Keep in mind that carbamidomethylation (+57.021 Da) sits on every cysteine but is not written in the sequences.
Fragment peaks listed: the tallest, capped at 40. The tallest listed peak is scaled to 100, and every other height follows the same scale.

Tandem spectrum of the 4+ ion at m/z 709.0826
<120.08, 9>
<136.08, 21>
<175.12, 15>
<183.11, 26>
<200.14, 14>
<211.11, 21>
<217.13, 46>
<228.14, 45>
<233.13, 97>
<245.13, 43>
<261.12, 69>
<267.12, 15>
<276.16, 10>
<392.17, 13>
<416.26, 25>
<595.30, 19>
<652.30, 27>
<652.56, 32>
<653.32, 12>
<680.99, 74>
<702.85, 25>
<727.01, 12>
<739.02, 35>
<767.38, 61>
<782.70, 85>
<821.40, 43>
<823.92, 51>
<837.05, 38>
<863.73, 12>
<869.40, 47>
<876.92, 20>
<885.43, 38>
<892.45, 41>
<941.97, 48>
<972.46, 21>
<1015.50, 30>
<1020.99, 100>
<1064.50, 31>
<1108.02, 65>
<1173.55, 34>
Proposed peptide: INPYMSSPCHIEVCLSEREDAVAR
ID confidence: high
Could also be: none in contention
Modified residues: only the fixed ones; Monoisotopic mass: 2832.2993 Da; Explained intensity: 76%; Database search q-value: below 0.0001; From protein: Large ribosomal subunit protein uL22 (LOC113503318, A0A7E5WJV7); Residues: 136-159; Protein's organism: Trichoplusia ni; Observed mass: 2832.301 Da
Assignments: 136.08 [imm(Y)], 175.12 [y(1)], 200.14 [a(2)], 211.11 [b(2)-NH3], 228.14 [b(2)], 233.13 [internal PY-CO], 261.12 [internal PY], 392.17 [internal PYM], 416.26 [y(4)], 595.30 [y(15)^3+], 652.30 [y(22)^4+], 652.56 [y(22)^4+ isotope], 653.32 [y(11)^2+], 680.99 [y(17)^3+], 702.85 [y(12)^2+], 739.02 [y(19)^3+], 767.38 [y(13)^2+], 782.70 [y(20)^3+], 823.92 [y(14)^2+], 837.05 [y(21)^3+], 869.40 [y(22)^3+], 892.45 [y(15)^2+], 972.46 [y(16)^2+], 1020.99 [y(17)^2+], 1064.50 [y(18)^2+], 1108.02 [y(19)^2+], 1173.55 [y(20)^2+]

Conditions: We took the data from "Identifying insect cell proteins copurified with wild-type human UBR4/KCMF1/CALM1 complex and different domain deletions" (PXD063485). The material is from Trichoplusia ni. The sample: strain: High Five cells; material: purified recombinant human UBR4/KCMF1/CALM1 complex with copurified insect proteins; extract: HisTrap affinity and size-exclusion purification. Proteolysis: trypsin. Acquired on Orbitrap Exploris 480 with HCD.